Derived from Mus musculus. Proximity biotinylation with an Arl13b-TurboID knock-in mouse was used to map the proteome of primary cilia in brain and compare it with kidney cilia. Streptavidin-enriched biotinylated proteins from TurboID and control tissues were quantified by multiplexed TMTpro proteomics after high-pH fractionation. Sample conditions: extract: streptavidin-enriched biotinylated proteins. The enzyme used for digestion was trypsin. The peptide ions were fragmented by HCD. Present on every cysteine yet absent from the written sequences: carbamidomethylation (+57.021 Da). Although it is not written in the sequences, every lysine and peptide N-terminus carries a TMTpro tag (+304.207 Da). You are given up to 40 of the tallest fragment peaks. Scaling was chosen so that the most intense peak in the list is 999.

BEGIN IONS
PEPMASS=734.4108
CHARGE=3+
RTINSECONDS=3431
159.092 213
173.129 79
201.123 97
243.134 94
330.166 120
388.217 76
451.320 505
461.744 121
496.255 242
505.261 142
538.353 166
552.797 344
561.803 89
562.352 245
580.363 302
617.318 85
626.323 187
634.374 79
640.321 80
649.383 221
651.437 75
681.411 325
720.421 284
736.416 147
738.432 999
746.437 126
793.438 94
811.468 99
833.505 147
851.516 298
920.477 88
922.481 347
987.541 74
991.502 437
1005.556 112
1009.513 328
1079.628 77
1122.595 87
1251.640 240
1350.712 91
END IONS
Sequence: GSISSGESIEVLGTEK (99%)
Modifications: only the fixed ones
Monoisotopic mass: 2200.2084 Da
Error: +1.0 ppm
Matched intensity: 70%
Cleavages seen: 13 of 15
What each peak is: 173.129 (internal SI-CO); 201.123 (internal SI); 243.134 (internal IE); 330.166 (internal ESI); 451.320 (y1); 562.352 (b3); 580.363 (y2); 649.383 (b4); 681.411 (y3); 720.421 (y4-H2O); 736.416 (b5); 738.432 (y4); 793.438 (b6); 833.505 (y5-H2O); 851.516 (y5); 922.481 (b7); 991.502 (b8-H2O); 1009.513 (b8); 1079.628 (y7); 1122.595 (b9); 1251.640 (b10); 1350.712 (b11)